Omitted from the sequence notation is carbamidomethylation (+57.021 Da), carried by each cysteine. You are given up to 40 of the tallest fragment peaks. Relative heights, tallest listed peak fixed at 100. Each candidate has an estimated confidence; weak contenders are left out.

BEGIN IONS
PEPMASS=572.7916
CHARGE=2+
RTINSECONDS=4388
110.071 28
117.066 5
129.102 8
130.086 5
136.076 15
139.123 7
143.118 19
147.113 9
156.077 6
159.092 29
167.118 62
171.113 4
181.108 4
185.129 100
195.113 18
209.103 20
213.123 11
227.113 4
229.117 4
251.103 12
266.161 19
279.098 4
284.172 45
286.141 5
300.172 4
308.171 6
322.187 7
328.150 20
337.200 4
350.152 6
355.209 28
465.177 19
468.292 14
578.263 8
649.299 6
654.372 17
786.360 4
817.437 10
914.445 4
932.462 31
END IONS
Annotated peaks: y1 (147.113) | y2 (284.172) | y3 (355.209) | y4 (468.292) | y5 (654.372) | y6 (817.437) | y7 (932.462) | b2 (213.123) | b3 (328.150) | y1-H2O (129.102) | y1-NH3 (130.086) | y2-H2O (266.161) | y3-H2O (337.200) | y7-H2O (914.445) | b2-H2O (195.113) | a2 (185.129) | AH-CO internal (181.108) | AH internal (209.103) | ID internal (229.117) | DY-CO internal (251.103) | DY internal (279.098) | WL internal (300.172) | LAH internal (322.187) | YW internal (350.152) | DYW internal (465.177) | IDYW internal (578.263) | H immonium (110.071) | Y immonium (136.076) | W immonium (159.092)
Call: [+42.0106]-GIDYWLAHK, probability 0.99
Modifications: acetylation on the N-terminus
Molecular formula: C55H77N13O14
Precursor error: -2.3 ppm
Bonds covered: 7 of 8
Species: Homo sapiens
Neutral mass: 1143.569 Da

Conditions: Sample species: Homo sapiens. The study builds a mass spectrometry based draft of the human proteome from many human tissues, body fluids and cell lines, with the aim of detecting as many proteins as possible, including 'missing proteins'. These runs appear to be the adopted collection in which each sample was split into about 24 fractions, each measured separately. Peptides were produced with trypsin as the protease. Fragmentation was done with HCD.